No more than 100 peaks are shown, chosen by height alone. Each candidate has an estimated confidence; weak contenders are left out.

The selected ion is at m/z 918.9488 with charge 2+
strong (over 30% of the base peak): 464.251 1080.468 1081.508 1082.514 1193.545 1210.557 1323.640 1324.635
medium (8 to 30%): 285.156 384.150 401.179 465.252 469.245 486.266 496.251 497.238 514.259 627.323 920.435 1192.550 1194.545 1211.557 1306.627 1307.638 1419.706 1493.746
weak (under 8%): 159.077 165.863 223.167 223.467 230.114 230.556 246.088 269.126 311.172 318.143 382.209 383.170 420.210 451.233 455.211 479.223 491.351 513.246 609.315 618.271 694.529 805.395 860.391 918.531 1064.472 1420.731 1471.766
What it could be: {"SAANGIIEPNGWYPGYK": 0.99}
Elemental formula: C85H121N21O25 | Monoisotopic mass: 1835.8842 Da | Matched intensity: 64% | Cleavages seen: 8 of 16 | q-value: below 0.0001 | From protein: Leucine-binding protein domain-containing protein (FEAC_09740, A0A0D8FYA6) | Protein positions: 298-314 | Neutral mass: 1835.883 Da
Marked peaks: 1081.508 y9, 1323.640 y11, 464.251 y4, 1324.635 y11+i, 1210.557 y10, 1082.514 y9+i, 1211.557 y10+i, 1192.550 y10-18, 1419.706 y12-17, 384.150 b5-17, 497.238 b6-17, 401.179 b5, 1493.746 y13, 514.259 b6, 486.266 a6, 285.156 int(NGI), 496.251 b6-18, 465.252 y4+i, 230.114 b3, 318.143 int(YPG), 383.170 b5-18, 618.271 int(PNGWY), 269.126 int(PNG), 159.077 b2

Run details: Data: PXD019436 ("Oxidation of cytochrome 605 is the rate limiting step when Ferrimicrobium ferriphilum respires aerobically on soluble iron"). Taxonomy: Ferrimicrobium acidiphilum DSM 19497. Recorded for this sample: strain: DSM 19497; material: cells. Proteolysis was carried out with trypsin. Acquisition: HCD on Orbitrap Fusion.